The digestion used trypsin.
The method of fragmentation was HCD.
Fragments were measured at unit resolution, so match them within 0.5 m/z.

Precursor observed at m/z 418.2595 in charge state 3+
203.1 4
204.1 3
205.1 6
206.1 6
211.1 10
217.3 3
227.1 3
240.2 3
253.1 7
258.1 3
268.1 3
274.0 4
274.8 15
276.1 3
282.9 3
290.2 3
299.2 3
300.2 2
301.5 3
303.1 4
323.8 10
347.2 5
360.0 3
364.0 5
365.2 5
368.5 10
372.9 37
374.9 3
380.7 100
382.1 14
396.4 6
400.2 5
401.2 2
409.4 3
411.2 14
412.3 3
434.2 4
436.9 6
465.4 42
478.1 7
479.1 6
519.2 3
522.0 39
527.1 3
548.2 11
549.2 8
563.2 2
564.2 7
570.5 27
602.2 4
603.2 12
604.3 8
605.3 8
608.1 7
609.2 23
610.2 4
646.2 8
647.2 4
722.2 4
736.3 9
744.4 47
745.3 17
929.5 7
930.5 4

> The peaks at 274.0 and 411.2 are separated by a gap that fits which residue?
The spacing of 137.2 matches histidine (H), whose residue mass is 137.1.

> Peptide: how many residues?
Peptide length = 11 residues.

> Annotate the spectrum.
y2 +VR (274.0), y3 +H (411.2), y4 +H (548.2), y4(2+) (274.8), y6 +PV (744.4), y6(2+) (372.9), y8 +GK (929.5), y8(2+) (465.4), y9(2+) +I (522.0), y10(2+) +P (570.5), y10(3+) (380.7), b2 +IP (211.1), y3 13C (412.3), y6 13C (745.3), y8 13C (930.5)

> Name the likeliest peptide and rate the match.
1. IPIGKPVHHVR [0.99]

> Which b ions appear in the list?
b2.

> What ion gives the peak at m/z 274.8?
The peak at m/z 274.8 belongs to y4(2+), i.e. the last 4 residues (HHVR), charge 2+.

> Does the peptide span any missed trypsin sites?
No.